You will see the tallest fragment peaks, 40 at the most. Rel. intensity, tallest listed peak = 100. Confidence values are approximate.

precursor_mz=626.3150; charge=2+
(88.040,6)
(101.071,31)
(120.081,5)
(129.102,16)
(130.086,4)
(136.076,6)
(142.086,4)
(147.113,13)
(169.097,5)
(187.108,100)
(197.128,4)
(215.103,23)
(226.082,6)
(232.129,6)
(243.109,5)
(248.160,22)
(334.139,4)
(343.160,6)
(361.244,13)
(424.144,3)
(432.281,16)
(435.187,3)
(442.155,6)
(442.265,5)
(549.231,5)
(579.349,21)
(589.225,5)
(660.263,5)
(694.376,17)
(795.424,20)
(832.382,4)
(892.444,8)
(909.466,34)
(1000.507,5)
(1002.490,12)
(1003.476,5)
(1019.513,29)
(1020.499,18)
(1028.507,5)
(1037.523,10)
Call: DVQNTDFALTK (0.99)
PTMs: none; Molecular formula: C54H86N14O20; Precursor mass error: +0.9 ppm; Share of listed intensity explained: 82%; Bonds covered: 9 of 10; Protein's organism: Nitrososphaera viennensis; Measured neutral mass: 1250.615 Da; Order taken from the database: D1-V2
What each peak is:
147.113	y1
248.160	y2
361.244	y3
432.281	y4
579.349	y5
694.376	y6
795.424	y7
909.466	y8
1037.523	y9
215.103	b2
343.160	b3
129.102	y1-H2O
130.086	y1-NH3
892.444	y8-NH3
1019.513	y9-H2O
1020.499	y9-NH3
88.040	a1
187.108	a2
243.109	int(QN)
334.139	int(DFA)
435.187	int(TDFA)
101.071	immonium Q
120.081	immonium F

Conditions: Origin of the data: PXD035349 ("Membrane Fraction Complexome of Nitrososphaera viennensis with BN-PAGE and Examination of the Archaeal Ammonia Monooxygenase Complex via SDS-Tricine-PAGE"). Species: Nitrososphaera viennensis EN76. The sample: strain: EN76; material: membrane fraction; medium: freshwater medium with ammonium chloride and pyruvate; setting: continuous bioreactor culture; extract: n-dodecyl-beta-D-maltoside solubilised membrane proteins, gel bands. Protein cleavage by trypsin. Mass spectrometer: Q Exactive HF. Charge deconvolution was applied to those fragments whose charge was readable.